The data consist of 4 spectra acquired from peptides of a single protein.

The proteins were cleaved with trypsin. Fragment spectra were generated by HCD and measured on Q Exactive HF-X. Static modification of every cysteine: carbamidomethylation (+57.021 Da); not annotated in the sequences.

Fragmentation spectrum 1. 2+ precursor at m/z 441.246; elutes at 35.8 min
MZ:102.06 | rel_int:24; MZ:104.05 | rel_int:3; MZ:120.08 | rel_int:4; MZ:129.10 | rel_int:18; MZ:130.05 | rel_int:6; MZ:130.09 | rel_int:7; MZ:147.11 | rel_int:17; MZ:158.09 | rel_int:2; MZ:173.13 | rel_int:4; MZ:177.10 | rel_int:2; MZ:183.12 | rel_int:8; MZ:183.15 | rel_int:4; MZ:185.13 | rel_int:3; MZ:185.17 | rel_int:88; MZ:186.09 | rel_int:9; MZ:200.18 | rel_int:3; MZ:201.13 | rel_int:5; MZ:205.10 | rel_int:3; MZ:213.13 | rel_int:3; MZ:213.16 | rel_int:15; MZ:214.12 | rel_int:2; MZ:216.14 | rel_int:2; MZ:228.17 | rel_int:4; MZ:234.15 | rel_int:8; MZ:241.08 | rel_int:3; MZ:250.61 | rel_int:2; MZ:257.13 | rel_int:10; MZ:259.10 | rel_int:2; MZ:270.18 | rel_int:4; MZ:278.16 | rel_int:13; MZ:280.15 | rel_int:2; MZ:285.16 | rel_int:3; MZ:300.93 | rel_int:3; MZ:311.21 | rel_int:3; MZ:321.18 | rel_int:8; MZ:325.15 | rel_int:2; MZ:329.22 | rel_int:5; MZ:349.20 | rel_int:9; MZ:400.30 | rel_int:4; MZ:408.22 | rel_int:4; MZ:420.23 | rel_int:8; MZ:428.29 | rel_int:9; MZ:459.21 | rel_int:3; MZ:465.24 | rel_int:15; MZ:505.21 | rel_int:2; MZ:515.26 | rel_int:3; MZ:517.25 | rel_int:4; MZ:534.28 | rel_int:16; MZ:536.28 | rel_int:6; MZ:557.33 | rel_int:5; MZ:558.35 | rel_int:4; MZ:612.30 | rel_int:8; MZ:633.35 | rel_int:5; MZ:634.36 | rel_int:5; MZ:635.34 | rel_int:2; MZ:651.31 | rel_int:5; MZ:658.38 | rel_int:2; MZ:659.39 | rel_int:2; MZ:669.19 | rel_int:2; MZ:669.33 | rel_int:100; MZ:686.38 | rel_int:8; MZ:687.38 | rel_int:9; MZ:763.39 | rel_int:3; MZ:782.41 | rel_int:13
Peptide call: VIGFGSSSK (confidence 99%)
Fragment matches: y1 (147.11), y2 (234.15), y3 (321.18), y4 (408.22), y5 (465.24), y6 (612.30), y7 (669.33), y8 (782.41), b2 (213.16), b3 (270.18), y1-H2O (129.10), y1-NH3 (130.09), y2-H2O (216.14), y7-H2O (651.31), a2 (185.17), GF-CO internal (177.10), GF internal (205.10), imm(F) (120.08)
Another precursor seems to contribute: KVTVEEVNAAMK, charge 3, m/z 440.25; its peaks: b2 (228.17), y2 (278.16), b3 (329.22), y3 (349.20), y4 (420.23), b4 (428.29), y5 (534.28), b5 (557.33), y6 (633.35), b6 (686.38)

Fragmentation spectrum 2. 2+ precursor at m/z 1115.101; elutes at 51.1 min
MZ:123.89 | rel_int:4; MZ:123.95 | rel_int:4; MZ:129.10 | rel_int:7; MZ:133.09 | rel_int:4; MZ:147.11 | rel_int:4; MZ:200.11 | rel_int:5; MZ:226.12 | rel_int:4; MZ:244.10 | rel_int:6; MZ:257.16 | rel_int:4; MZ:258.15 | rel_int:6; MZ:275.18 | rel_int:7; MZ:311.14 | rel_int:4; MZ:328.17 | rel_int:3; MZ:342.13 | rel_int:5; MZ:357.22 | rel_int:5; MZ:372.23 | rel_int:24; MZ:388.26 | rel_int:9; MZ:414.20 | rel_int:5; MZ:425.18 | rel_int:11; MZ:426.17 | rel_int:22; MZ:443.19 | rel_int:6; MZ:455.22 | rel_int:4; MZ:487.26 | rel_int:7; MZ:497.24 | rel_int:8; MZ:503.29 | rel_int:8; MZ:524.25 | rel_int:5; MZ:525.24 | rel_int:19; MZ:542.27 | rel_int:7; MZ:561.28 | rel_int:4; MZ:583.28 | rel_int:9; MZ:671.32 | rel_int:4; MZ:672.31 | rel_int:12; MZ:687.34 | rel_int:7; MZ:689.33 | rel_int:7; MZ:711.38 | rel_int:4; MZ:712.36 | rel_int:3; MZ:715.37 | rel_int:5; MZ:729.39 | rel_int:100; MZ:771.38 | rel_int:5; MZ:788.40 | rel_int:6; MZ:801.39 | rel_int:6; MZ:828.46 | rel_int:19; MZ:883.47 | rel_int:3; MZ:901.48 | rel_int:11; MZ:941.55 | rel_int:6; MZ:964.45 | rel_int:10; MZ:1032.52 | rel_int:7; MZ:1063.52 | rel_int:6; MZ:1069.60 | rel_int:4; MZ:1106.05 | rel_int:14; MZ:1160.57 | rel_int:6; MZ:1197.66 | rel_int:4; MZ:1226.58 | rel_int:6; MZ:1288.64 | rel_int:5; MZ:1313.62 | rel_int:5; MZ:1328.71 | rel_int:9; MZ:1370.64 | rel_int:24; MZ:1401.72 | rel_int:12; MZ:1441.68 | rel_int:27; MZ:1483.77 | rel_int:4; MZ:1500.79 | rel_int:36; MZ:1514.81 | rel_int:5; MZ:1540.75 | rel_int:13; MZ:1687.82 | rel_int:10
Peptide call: KLDETQSVMQQIVPEDLQK (confidence 90%)
Fragment matches: y1 (147.11), y2 (275.18), y3 (388.26), y4 (503.29), y6 (729.39), y7 (828.46), y8 (941.55), y9 (1069.60), y10 (1197.66), y11 (1328.71), y13 (1514.81), b3 (357.22), b6 (715.37), b8 (901.48), b9 (1032.52), b10 (1160.57), b11 (1288.64), b12 (1401.72), b13 (1500.79), y1-H2O (129.10), y2-H2O (257.16), y2-NH3 (258.15), y6-H2O (711.38), y6-NH3 (712.36), b8-H2O (883.47), b13-NH3 (1483.77), PED internal (342.13), PEDL internal (455.22), PEDLQ internal (583.28)
Another precursor seems to contribute: QAGADVFVAGSYVYNAEDPQK, charge 2, m/z 1115.04; its peaks: b2 (200.11), b4 (328.17), y3 (372.23), b5 (443.19), y4 (487.26), b6 (542.27), y6 (687.34), b7 (689.33), b8 (788.40), y7 (801.39), y8 (964.45), y9 (1063.52), y10 (1226.58), y11 (1313.62), y12 (1370.64), y13 (1441.68), y14 (1540.75), y15 (1687.82)

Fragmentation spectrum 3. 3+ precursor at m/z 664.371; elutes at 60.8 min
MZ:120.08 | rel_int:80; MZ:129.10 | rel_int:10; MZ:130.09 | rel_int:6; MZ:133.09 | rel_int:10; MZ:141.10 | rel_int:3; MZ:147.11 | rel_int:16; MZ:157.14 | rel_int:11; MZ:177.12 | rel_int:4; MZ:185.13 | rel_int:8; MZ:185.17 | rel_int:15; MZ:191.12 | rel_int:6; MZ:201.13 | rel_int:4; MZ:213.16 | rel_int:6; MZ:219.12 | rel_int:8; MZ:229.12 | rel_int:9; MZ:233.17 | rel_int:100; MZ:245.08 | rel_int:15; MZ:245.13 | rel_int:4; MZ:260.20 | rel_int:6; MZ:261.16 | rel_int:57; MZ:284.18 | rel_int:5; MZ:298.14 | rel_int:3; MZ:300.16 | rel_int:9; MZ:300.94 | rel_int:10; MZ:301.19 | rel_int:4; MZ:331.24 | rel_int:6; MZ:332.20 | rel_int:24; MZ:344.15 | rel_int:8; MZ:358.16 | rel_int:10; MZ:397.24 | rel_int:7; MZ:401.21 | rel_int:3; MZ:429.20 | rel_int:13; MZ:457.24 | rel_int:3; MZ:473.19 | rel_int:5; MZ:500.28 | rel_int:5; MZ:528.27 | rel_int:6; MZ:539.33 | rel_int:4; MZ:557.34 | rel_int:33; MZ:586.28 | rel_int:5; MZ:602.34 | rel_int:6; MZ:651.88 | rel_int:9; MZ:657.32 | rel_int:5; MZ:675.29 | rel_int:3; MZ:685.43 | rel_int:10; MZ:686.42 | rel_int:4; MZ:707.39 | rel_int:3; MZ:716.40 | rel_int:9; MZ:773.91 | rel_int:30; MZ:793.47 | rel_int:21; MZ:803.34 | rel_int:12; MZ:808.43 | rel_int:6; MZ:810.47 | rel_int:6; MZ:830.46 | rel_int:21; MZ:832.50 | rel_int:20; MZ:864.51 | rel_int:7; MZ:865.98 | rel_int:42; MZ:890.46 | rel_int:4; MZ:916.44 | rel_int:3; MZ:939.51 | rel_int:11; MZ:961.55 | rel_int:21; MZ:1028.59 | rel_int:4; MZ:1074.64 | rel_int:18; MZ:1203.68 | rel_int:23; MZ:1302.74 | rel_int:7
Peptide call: LFALDEVELEFKPEALK (confidence 99%)
Fragment matches: y1 (147.11), y2 (260.20), y3 (331.24), y5 (557.34), y6 (685.43), y7 (832.50), y8 (961.55), y9 (1074.64), y10 (1203.68), y10++ (602.34), y11 (1302.74), y11++ (651.88), y12++ (716.40), y13++ (773.91), y14++ (830.46), y15++ (865.98), y16++ (939.51), b2 (261.16), b3 (332.20), y1-H2O (129.10), y1-NH3 (130.09), y5-H2O (539.33), y12-H2O++ (707.39), a2 (233.17), AL-CO internal (157.14), AL internal (185.13), FA-CO internal (191.12), LD-CO internal (201.13), FA internal (219.12), LD internal (229.12), DE internal (245.08), PEA internal (298.14), ALD internal (300.16), DEV internal (344.15), LDE internal (358.16), ALDE internal (429.20), LDEV internal (457.24), DEVE internal (473.19), imm(F) (120.08)

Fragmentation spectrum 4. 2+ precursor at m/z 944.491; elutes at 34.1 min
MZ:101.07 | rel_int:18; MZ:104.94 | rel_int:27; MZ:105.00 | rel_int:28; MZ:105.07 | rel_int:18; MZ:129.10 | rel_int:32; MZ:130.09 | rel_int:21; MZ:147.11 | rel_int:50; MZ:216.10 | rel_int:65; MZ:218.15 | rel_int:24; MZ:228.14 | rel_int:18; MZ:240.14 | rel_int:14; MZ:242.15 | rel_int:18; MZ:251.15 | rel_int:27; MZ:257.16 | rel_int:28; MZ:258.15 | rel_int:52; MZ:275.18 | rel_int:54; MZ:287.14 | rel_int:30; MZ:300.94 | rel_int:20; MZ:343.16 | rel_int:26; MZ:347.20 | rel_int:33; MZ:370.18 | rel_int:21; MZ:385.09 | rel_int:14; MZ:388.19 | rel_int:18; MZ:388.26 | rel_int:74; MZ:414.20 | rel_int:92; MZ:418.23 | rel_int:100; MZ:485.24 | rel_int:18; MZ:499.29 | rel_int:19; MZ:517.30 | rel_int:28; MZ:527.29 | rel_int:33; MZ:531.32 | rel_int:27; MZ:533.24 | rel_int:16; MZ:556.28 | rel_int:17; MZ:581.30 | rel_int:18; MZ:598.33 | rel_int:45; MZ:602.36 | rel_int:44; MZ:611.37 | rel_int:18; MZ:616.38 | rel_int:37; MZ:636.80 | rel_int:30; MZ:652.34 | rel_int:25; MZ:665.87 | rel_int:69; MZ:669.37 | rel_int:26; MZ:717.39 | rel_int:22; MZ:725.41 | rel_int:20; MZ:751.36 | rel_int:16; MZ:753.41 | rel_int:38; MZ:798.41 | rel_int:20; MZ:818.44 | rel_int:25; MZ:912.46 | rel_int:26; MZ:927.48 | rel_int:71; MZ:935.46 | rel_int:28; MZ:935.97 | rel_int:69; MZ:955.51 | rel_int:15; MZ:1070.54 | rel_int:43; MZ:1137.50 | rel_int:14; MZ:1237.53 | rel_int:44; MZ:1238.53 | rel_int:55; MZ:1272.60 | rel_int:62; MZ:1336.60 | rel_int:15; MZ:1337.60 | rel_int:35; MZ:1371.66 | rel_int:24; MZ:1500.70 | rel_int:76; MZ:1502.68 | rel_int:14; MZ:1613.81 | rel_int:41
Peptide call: RVNQLNTEDSDVELQK (confidence 99%)
Fragment matches: y1 (147.11), y2 (275.18), y3 (388.26), y4 (517.30), y5 (616.38), y7 (818.44), b5 (611.37), b6 (725.41), b8 (955.51), b9 (1070.54), b11 (1272.60), b11++ (636.80), b12 (1371.66), b13 (1500.70), b14 (1613.81), y1-H2O (129.10), y1-NH3 (130.09), y2-H2O (257.16), y2-NH3 (258.15), y4-H2O (499.29), y13-NH3++ (751.36), precursor-NH3++ (935.97), imm(Q) (101.07)

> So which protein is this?
ATP-dependent Clp protease ATP-binding subunit ClpX (clpX, A0A2R7ZZM6, Carnobacterium divergens).

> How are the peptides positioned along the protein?
RVNQLNTEDSDVELQK (95-110), VIGFGSSSK (264-272), KLDETQSVMQQIVPEDLQK (273-291), LFALDEVELEFKPEALK (334-350).

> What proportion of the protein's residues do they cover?
15%, that is 61 of 415 residues.